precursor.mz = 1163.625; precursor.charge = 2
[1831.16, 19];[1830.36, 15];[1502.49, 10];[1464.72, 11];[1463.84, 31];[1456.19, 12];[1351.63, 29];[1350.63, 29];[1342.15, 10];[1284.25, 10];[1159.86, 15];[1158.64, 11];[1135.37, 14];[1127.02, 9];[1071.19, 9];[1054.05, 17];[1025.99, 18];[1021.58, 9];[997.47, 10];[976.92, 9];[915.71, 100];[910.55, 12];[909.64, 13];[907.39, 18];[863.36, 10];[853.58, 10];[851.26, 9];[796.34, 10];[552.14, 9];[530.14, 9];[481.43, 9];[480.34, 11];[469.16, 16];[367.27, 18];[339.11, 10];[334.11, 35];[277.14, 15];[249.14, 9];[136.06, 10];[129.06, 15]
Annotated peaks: y7+ 796.34 | y8+ +L 909.64 | y13+ 1350.63 | y14+ +I 1463.84 | y18++ 915.71 | y19++ +Y 997.47 | y20++ +G 1025.99 | b2+ +IY 277.14 | b3+ +G 334.11 | b8+ 863.36 | y1-H2O+ 129.06 | a2+ 249.14 | a4+ 469.16 | imm. Y 136.06 | y13+ M+1 1351.63 | y14+ M+1 1464.72
Candidate: IYGYPVGIIGNNGVLFSESAKK 0.90
Chemical formula: C108H168N26O31 | Calculated monoisotopic mass: 2325.2369 Da | Bond coverage: 7 of 21 | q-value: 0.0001

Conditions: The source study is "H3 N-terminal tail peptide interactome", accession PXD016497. The sample analysed here came from Xenopus laevis. Sample details: material: egg extract; extract: biotinylated H3.3 N-terminal tail peptide pull-down, streptavidin beads. The peptides result from digestion with trypsin. Measured on Orbitrap Fusion (HCD). The fragment scans are low resolution (about ±0.5 m/z).